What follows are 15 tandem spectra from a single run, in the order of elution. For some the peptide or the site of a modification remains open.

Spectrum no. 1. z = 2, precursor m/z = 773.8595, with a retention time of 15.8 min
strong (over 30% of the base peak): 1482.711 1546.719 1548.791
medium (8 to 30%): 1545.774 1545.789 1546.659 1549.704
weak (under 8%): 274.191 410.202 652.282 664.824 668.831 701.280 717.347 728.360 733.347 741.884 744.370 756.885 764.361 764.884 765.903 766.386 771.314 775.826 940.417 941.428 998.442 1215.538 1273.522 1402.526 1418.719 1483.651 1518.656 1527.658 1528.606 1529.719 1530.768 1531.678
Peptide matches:
#1 M[Oxidation]ALKM[Oxidation]HNEGNDVR (confidence 90%)
Mods: oxidation on M1 and oxidation on M5
Precursor mass error: +1.1 ppm
Species: Chryseobacterium nematophagum
Ion assignments: y2 = 274.191, y11^2+ = 664.824, y8 = 940.417, y8 isotope = 941.428, y10 = 1215.538, b11 = 1273.522

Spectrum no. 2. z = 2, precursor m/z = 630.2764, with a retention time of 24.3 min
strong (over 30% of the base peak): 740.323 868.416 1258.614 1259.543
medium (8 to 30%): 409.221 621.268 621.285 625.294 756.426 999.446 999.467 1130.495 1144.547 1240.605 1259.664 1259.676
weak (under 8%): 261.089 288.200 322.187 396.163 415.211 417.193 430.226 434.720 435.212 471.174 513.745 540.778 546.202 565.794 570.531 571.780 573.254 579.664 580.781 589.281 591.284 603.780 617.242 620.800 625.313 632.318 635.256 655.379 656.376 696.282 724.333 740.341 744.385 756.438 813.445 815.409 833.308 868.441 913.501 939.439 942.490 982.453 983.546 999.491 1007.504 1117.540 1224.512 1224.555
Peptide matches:
#1 EMMKDTDSFR (confidence 99%)
Mods: none
Precursor mass error: +4.8 ppm
Ion assignments: b2 = 261.089, y2 = 322.187, y3 = 409.221, y7^2+ = 434.720, b5-H2O = 617.242, parent-H2O^2+ = 621.268, y5 = 625.294, b5 = 635.256, y6 = 740.323, b7-H2O = 833.308, y7 = 868.416, y8 = 999.446, y9 = 1130.495, parent = 1259.543

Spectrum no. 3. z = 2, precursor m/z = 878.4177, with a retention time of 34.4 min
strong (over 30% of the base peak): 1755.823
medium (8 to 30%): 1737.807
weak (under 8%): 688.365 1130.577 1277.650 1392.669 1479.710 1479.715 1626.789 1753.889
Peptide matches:
#1 EFSDFGQEKAEELAR (confidence 90%)
Mods: none
Precursor mass error: +5.5 ppm
Ion assignments: y6 = 688.365, y10 = 1130.577, y11 = 1277.650, y12 = 1392.669, y13 = 1479.710, y14 = 1626.789, parent = 1755.823

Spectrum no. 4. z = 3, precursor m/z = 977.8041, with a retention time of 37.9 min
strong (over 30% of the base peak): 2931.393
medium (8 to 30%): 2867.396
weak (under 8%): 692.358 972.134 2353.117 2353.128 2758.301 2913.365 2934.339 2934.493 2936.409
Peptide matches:
#1 TAYDKINTNLEGEM[Oxidation]LNSM[Oxidation]VHLYQSK (confidence 60%)
Ion assignments: b6 = 692.358, parent-NH3^3+ = 972.134, y20 = 2353.117, parent = 2931.393

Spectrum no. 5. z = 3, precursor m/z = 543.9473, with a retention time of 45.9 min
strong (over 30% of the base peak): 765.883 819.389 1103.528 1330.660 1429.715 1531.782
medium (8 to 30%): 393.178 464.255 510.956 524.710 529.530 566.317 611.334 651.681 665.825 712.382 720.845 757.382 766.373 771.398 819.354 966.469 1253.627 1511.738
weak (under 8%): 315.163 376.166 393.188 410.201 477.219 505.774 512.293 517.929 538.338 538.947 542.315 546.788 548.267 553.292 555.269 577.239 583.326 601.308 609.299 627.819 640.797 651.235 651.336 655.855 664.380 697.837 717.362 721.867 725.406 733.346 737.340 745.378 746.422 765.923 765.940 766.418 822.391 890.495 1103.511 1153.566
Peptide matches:
#1 VTVNIHFPTVEDMK (confidence 99%)
Mods: none
Precursor mass error: -1.9 ppm
Species: Chryseobacterium nematophagum
Ion assignments: TVN internal = 315.163, y3 = 393.178, y7^2+ = 410.201, b6 = 664.380, y11^2+ = 665.825, b13-H2O^2+ = 733.346, y13-NH3^2+ = 757.382, y13^2+ = 765.883, y7 = 819.389, b8-H2O = 890.495, y8 = 966.469, y9 = 1103.511, y11 = 1330.660, y12 = 1429.715

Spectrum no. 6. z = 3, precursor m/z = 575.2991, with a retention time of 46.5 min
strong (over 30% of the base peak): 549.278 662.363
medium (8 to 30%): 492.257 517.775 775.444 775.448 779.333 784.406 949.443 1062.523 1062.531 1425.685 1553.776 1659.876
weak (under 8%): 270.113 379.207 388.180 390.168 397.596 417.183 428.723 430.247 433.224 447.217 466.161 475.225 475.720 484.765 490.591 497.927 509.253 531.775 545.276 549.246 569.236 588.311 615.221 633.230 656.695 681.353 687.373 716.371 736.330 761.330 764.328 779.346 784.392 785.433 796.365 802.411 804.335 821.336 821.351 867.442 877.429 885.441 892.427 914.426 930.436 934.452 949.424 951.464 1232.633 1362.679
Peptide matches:
#1 GIKPGDFSM[Oxidation]ILGYPGR (confidence 90%)
Mods: oxidation on M9
Precursor mass error: -0.5 ppm
Ion assignments: b9^2+ = 475.225, y4 = 492.257, b10^2+ = 531.775, y5 = 549.278, b11^2+ = 588.311, y6 = 662.363, y7 = 775.444, b8-H2O = 784.406, b8 = 802.411, b9 = 949.443, b10 = 1062.531, b12 = 1232.633, y13 = 1425.685, y14 = 1553.776

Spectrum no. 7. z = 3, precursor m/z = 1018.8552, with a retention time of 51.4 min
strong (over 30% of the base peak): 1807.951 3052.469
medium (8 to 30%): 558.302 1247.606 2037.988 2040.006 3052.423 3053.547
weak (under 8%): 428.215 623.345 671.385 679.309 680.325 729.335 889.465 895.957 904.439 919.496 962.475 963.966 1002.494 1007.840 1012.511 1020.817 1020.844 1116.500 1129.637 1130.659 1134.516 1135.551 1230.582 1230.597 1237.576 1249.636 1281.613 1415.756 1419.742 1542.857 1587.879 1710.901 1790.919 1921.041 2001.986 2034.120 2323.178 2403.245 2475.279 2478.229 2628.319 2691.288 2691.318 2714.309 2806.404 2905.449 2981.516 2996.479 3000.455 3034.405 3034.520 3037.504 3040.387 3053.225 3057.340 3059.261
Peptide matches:
#1 ASYGTQGNQNLIPPAQGNNPIFTLPNATR (confidence 90%)
Mods: none
Precursor mass error: +3.9 ppm
Species: Chryseobacterium nematophagum
Ion assignments: y5 = 558.302, y6 = 671.385, y17-NH3^2+ = 895.957, y8 = 919.496, b11-H2O = 1116.500, y10 = 1129.637, b11 = 1134.516, b12-NH3 = 1230.582, b12 = 1247.606, y16 = 1710.901, y17-NH3 = 1790.919, y17 = 1807.951, y18 = 1921.041, y19 = 2034.120, b26-NH3 = 2691.318

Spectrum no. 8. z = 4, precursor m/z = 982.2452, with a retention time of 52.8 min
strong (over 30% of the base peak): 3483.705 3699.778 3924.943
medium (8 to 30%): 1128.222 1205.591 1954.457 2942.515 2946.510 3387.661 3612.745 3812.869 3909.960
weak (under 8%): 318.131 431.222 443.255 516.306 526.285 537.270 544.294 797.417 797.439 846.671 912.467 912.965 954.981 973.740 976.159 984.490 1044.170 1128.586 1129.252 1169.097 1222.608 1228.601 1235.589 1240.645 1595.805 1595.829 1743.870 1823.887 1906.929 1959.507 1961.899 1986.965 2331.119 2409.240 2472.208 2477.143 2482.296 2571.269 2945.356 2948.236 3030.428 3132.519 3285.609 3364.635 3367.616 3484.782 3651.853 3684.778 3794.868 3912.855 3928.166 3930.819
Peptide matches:
#1 ILSETPGVVVMDDVKNNQYPMPLYSEGKDEVFVGR (confidence 90%)
Mods: none
Precursor mass error: +6.1 ppm
Species: Chryseobacterium nematophagum
Ion assignments: SET internal = 318.131, b4 = 443.255, a5 = 516.306, b5-H2O = 526.285, b5 = 544.294, b8 = 797.439, y16^2+ = 912.467, y16^2+ isotope = 912.965, y30^3+ = 1128.222, y11-NH3 = 1205.591, y11 = 1222.608, y14 = 1595.805, y16 = 1823.887, y34^2+ = 1906.929, y17 = 1986.965, b21 = 2331.119, y26 = 3030.428, y29 = 3285.609, y30-H2O = 3364.635, y31 = 3483.705, y32 = 3612.745, y33 = 3699.778, y34-H2O = 3794.868, y34 = 3812.869

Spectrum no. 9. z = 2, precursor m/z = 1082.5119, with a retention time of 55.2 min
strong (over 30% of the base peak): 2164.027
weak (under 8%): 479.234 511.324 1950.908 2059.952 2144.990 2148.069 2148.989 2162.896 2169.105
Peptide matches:
#1 NVHQAEIDSAC[Carbamidomethyl]EFIDFLR (confidence 60%)
Ion assignments: b4 = 479.234, y16 = 1950.908

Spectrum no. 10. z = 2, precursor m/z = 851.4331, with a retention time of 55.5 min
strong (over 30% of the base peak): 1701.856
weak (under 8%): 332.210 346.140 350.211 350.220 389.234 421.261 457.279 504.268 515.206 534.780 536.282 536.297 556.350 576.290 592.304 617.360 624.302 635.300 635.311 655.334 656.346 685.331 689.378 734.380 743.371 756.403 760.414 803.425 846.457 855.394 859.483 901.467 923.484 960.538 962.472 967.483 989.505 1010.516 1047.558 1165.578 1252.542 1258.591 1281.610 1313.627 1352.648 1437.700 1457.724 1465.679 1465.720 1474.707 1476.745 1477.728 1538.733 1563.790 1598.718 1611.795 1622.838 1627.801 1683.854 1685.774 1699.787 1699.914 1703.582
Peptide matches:
#1 HVLADGFDLVMDIEK (confidence 90%)
Mods: none
Precursor mass error: +4.3 ppm
Ion assignments: b3-H2O = 332.210, b3 = 350.220, y3 = 389.234, b4 = 421.261, y4 = 504.268, b5 = 536.282, y5 = 635.311, y6 = 734.380, b8 = 855.394, y8 = 962.472, y11 = 1281.610, b12 = 1313.627, y12 = 1352.648, y13 = 1465.720, parent = 1701.856

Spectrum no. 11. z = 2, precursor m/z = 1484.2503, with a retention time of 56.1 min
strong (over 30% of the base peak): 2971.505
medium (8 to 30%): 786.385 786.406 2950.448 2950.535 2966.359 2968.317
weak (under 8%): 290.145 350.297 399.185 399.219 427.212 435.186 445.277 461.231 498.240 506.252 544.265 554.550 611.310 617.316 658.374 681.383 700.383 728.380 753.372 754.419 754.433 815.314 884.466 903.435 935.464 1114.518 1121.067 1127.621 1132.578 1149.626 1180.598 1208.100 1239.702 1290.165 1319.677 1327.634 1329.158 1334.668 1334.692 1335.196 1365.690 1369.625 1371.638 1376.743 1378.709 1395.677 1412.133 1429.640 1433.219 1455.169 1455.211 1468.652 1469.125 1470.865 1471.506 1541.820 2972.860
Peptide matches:
#1 LADSELVLNDDGSVYHLNLLPEDIANK (confidence 60%)
Ion assignments: y4 = 445.277, b6-H2O = 611.310, a7 = 700.383, b7 = 728.380, y7 = 786.406, y11 = 1239.702, y24^2+ = 1334.668, y12 = 1376.743

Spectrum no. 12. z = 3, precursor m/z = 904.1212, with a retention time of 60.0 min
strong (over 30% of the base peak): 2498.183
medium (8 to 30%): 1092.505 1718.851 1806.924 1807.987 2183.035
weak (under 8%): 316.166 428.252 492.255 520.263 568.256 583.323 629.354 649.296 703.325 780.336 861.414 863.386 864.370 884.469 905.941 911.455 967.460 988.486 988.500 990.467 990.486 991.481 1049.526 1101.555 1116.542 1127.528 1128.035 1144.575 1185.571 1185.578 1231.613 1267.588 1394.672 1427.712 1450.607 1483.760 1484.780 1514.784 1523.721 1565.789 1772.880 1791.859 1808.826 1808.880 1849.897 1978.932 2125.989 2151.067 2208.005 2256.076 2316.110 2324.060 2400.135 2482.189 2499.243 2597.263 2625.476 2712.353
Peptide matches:
#1 IVPFAGFEMPVQYSGVTEEHFAVR (confidence 99%)
Mods: none
Precursor mass error: +5.8 ppm
Species: Chryseobacterium nematophagum
Ion assignments: PFA internal = 316.166, y5 = 629.354, PFAGFE internal = 649.296, y8 = 988.486, y20^2+ = 1127.528, y20^2+ isotope = 1128.035, y10 = 1144.575, y11 = 1231.613, y12 = 1394.672, y15 = 1718.851, y16 = 1849.897, y17 = 1978.932, y18 = 2125.989, y19 = 2183.035, y22 = 2498.183, y23 = 2597.263

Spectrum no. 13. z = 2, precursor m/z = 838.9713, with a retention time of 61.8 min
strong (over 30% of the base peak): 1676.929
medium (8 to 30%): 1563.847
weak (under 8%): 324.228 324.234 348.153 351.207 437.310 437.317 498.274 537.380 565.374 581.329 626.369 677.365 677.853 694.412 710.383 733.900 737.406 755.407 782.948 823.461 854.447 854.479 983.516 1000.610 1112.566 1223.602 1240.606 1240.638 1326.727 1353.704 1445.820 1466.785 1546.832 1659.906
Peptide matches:
#1 IPIIQEEVEKFFGK (confidence 99%)
Mods: none
Precursor mass error: +5.7 ppm
Species: Chryseobacterium nematophagum
Ion assignments: b3 = 324.228, y3 = 351.207, b4 = 437.310, y4 = 498.274, a5 = 537.380, b5 = 565.374, b10-H2O^2+ = 581.329, y5 = 626.369, y11^2+ = 677.365, b6 = 694.412, y12^2+ = 733.900, b12^2+ = 737.406, y6 = 755.407, b7 = 823.461, y7 = 854.479, y8 = 983.516, y9 = 1112.566, y10-NH3 = 1223.602, y10 = 1240.606, b11 = 1326.727, y11 = 1353.704, y12 = 1466.785, y13-NH3 = 1546.832, y13 = 1563.847, parent = 1676.929

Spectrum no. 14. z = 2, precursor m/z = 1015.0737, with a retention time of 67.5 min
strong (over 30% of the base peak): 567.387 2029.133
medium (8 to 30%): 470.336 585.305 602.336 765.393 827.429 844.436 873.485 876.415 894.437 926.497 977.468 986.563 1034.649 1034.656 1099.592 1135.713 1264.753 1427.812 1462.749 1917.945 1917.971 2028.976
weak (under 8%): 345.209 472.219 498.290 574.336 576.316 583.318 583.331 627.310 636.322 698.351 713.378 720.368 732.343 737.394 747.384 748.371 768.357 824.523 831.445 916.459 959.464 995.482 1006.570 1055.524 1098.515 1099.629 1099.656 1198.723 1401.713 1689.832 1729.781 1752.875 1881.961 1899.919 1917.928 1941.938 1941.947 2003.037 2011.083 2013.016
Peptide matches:
#1 GLGFNLYETPLSGIPPILK (confidence 90%)
Mods: none
Precursor mass error: +1.6 ppm
Species: Chryseobacterium nematophagum
Ion assignments: y4 = 470.336, b5-NH3 = 472.219, y5 = 567.387, a6 = 574.336, b6-NH3 = 585.305, b6 = 602.336, a7 = 737.394, b7-H2O = 747.384, b7-NH3 = 748.371, b7 = 765.393, y8 = 824.523, b8-H2O = 876.415, b8 = 894.437, b9-H2O = 977.468, y18^2+ = 986.563, b9 = 995.482, parent-NH3^2+ = 1006.570, y10 = 1034.656, y11 = 1135.713, y12 = 1264.753, y13 = 1427.812, b14 = 1462.749, parent = 2029.133
Another precursor seems to contribute: LAGGGNFVQPLM[Oxidation]ADNNGGLVLLGMVIQPTK, charge 3, m/z 1014.21; its peaks: b9 = 844.436, y8 = 873.485, y10 = 1099.656, y11 = 1198.723, b20 = 1941.947

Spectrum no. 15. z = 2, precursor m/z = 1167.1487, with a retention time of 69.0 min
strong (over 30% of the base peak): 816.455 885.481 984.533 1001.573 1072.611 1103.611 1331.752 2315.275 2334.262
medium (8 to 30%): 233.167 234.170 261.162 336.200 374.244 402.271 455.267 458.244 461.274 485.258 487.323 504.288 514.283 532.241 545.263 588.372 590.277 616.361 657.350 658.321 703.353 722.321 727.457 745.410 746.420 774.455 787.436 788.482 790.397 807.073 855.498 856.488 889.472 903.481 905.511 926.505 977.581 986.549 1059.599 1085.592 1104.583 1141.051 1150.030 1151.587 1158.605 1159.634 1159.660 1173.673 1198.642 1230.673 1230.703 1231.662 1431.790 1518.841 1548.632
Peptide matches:
#1 FILLEEASVTGTANIVMAAALAK (confidence 99%)
Mods: none
Precursor mass error: +5.0 ppm
Species: Chryseobacterium nematophagum
Ion assignments: a2 = 233.167, b2 = 261.162, b3 = 374.244, y4 = 402.271, NIVM internal = 458.244, LLEE internal = 485.258, b4 = 487.323, a5 = 588.372, b5 = 616.361, b6 = 745.410, y8 = 774.455, b7 = 816.455, b8-H2O = 885.481, b8 = 903.481, b9-H2O = 984.533, y10 = 1001.573, y11 = 1072.611, b10-H2O = 1085.592, b10 = 1103.611, y12 = 1173.673, y13 = 1230.673, y14 = 1331.752

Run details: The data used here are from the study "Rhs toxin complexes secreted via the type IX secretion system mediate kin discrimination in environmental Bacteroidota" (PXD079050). Sample organism: Chryseobacterium nematophagum. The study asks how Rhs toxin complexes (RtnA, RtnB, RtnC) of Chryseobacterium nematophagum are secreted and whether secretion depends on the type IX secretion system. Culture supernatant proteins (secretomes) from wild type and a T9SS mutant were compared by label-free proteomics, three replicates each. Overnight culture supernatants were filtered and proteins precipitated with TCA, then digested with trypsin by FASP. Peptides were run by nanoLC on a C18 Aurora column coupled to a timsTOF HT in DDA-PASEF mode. Conditions of this sample: material: culture supernatant (secreted proteins); time: overnight culture; extract: TCA precipitation. Protein digestion was performed with trypsin. For these measurements the instrument was timsTOF HT.